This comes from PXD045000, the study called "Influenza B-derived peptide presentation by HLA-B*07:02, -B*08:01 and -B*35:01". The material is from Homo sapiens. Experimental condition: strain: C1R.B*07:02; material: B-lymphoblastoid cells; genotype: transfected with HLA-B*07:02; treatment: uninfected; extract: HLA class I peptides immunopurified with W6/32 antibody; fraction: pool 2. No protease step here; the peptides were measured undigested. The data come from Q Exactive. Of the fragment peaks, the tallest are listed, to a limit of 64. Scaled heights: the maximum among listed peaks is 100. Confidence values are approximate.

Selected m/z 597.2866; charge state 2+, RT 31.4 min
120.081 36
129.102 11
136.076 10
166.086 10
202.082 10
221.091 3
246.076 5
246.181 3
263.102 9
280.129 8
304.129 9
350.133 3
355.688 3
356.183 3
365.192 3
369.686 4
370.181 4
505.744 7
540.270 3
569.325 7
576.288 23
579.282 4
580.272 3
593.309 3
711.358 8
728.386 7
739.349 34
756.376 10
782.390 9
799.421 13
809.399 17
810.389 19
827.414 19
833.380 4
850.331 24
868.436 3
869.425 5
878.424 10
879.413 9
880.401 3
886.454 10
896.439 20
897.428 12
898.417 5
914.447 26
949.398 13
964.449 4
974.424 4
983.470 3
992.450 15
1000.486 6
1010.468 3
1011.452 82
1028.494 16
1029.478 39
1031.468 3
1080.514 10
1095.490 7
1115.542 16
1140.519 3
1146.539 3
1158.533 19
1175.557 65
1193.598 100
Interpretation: QPRPNYASNF
Confidence: high
Chemical formula: C53H76N16O16
Calculated mass: 1192.5625 Da
Precursor mass error: -3.2 ppm
Intensity explained: 39%
Cleavages seen: 5 of 9
Protein match: Cyclin-G-associated kinase (GAK, O14976)
Residues: 1144-1153
Protein's organism: Homo sapiens
Measured neutral mass: 1192.559 Da
Fragment annotation: 166.086 = y1 +F, 280.129 = y2 +N, 593.309 = b5, 756.376 = b6 +Y, 827.414 = b7 +A, 914.447 = b8 +S, 1028.494 = b9 +N, 263.102 = y2-NH3, 350.133 = y3-NH3, 365.192 = b3-NH3, 576.288 = b5-NH3, 739.349 = b6-NH3, 369.686 = b6-H2O 2+, 370.181 = b6-NH3 2+, 809.399 = b7-H2O, 810.389 = b7-NH3, 896.439 = b8-H2O, 897.428 = b8-NH3, 505.744 = b9-H2O 2+, 728.386 = a6, 799.421 = a7, 886.454 = a8, 202.082 = int SN, 120.081 = imm(F), 136.076 = imm(Y)